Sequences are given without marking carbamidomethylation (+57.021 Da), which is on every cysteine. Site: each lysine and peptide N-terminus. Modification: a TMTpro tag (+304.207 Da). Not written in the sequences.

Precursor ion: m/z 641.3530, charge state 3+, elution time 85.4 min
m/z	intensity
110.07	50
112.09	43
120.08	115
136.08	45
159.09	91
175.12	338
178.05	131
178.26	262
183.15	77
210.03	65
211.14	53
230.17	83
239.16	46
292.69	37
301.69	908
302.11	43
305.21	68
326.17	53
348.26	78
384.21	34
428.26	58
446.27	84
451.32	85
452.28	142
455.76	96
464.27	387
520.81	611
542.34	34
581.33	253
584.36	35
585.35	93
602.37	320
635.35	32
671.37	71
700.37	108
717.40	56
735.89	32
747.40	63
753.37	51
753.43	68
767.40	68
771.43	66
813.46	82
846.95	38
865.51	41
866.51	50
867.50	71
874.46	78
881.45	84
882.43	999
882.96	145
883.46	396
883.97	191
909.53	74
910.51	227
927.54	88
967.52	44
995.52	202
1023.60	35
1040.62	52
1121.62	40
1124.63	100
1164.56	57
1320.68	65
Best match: FEWDLPLDGTLRR
Confidence: 0.99
Monoisotopic mass: 1921.0382 Da; Matched intensity: 70%; Bond coverage: 8 of 12; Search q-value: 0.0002; Protein's organism: Mus musculus; Neutral mass: 1921.037 Da
Labelled peaks:
y1	175.12
y5	602.37
y5^2+	301.69
y6	717.40
y8	927.54
y8^2+	464.27
y9	1040.62
y9^2+	520.81
y11^2+	671.37
y12^2+	735.89
b1	452.28
b2	581.33
b3	767.40
b4	882.43
b5	995.52
b8	1320.68
y5-H2O	584.36
y5-NH3	585.35
y5-H2O^2+	292.69
y6-NH3	700.37
y7-NH3	813.46
y8-H2O	909.53
y8-NH3	910.51
y8-NH3^2+	455.76
y9-NH3	1023.60
a5	967.52
prec-H2O^3+	635.35
int(LP-CO)	183.15
int(LP)	211.14
int(WD)	302.11
int(DLP)	326.17
int(GTLR)	428.26
imm(R-NH3)	112.09
imm(F)	120.08
imm(W)	159.09
tag ion	305.21

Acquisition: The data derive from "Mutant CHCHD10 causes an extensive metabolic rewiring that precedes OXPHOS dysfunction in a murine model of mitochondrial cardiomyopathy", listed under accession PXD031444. This sample is of Mus musculus origin. Protein cleavage by trypsin. Setup: Orbitrap Fusion Lumos, HCD.